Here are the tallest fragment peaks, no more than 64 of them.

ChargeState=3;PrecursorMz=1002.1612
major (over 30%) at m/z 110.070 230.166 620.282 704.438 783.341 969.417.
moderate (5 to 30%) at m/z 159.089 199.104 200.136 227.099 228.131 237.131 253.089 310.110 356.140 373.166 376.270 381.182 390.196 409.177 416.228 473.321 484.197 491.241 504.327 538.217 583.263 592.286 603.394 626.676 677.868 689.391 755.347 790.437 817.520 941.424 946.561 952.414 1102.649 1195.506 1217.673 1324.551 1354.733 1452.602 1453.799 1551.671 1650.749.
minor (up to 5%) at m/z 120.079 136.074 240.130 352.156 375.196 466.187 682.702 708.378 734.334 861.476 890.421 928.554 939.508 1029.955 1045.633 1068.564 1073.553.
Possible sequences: {"[TMT6plex]-C[Carbamidomethyl]TEYWPEEQVVHDGVEITVQK[TMT6plex]": "secure, 99%"}
Modifications: a TMT 6/10/11-plex tag on the N-terminus, carbamidomethylation on C1 and a TMT 6/10/11-plex tag on K21 | Formula: C128[13C]8H208N30[15N]2O42S | Monoisotopic mass: 3003.5054 Da | Precursor error: -14.5 ppm | Matched intensity: 85% | Backbone bonds with an ion: 19 of 20 | Source protein: Tyrosine-protein phosphatase non-receptor type 5 (Ptpn5, P54830) | Location: 384-404 | Species: Mus musculus
Peak labels:
969.417,b5+
783.341,b4+
620.282,b3+
110.070,imm H
704.438,y4+
230.166,whole tag
504.327,y2+
376.270,y1+
941.424,a5+
484.197,int. PEEQ
946.561,y6+
356.140,int. PEE
1102.649,y8+
1217.673,y9+
227.099,int. PE
1354.733,y10+
817.520,y5+
603.394,y3+
1324.551,b8+
159.089,imm W
253.089,int. HD
755.347,a4+
1452.602,b9+
1195.506,b7+
200.136,int. QV-CO
1551.671,b10+
677.868,y10++
409.177,int. VHDG
237.131,int. VH
390.196,b1+
199.104,int. PE-CO
491.241,b2+
592.286,a3+
228.131,int. QV
1453.799,y11+
583.263,int. PEEQV
1650.749,b11+
310.110,int. HDG
136.074,imm Y
1045.633,y7+
1029.955,b15++
928.554,y6-H2O+
352.156,int. VHD

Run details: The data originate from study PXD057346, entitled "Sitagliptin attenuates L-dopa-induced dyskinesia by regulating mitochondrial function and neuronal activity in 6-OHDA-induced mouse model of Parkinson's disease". The specimen is from Mus musculus. Sample details: run type: fraction series; material: striatum; mixed conditions: vehicle + L-dopa and sitagliptin + L-dopa; fraction: fraction 09. Peptides were generated by digestion with trypsin. Instrument: Orbitrap Exploris 240, HCD.